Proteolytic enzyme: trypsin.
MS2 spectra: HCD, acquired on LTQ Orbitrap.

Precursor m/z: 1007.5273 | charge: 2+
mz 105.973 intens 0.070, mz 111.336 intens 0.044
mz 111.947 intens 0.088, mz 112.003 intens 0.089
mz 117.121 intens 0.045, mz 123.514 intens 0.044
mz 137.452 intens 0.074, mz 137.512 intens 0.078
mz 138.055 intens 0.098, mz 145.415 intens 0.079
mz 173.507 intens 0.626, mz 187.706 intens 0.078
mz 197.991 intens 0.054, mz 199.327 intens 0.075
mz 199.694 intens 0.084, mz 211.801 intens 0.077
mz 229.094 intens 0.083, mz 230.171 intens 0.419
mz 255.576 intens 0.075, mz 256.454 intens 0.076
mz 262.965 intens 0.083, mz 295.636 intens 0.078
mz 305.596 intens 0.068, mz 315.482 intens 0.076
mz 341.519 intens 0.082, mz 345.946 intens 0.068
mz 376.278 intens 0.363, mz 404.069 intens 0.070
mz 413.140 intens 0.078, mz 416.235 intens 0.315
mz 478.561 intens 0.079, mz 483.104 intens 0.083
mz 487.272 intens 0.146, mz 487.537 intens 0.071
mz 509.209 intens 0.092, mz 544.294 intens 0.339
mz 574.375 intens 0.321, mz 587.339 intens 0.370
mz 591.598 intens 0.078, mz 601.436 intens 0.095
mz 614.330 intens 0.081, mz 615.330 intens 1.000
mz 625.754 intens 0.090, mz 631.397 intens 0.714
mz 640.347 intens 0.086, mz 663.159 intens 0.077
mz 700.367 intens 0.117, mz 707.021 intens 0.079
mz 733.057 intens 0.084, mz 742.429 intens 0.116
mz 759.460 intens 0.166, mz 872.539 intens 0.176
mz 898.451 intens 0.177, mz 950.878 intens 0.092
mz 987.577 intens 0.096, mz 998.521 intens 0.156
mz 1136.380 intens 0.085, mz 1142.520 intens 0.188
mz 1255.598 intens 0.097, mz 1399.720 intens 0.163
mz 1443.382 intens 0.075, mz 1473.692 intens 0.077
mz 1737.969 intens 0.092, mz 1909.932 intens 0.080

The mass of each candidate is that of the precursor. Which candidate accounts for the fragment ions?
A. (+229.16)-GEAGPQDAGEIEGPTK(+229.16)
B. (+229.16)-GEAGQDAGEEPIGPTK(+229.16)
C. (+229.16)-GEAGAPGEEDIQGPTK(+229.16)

C fits best.

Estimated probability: 99%
Peak labels:
- 376.278: y1 +K(+229.16)
- 574.375: y3 +PT
- 631.397: y4 +G
- 759.460: y5 +Q
- 872.539: y6 +I
- 987.577: y7 +D
- 1399.720: y11
- 700.367: y11 2+
- 416.235: b2 +(+229.16)-GE
- 487.272: b3 +A
- 544.294: b4 +G
- 615.330: b5 +A
- 898.451: b8 +PGE
- 1142.520: b10 +ED
- 1255.598: b11 +I
- 742.429: y5-NH3
- 614.330: y9-H2O 2+
- 587.339: a5
- 998.521: prec-H2O 2+
- 230.171: intact tag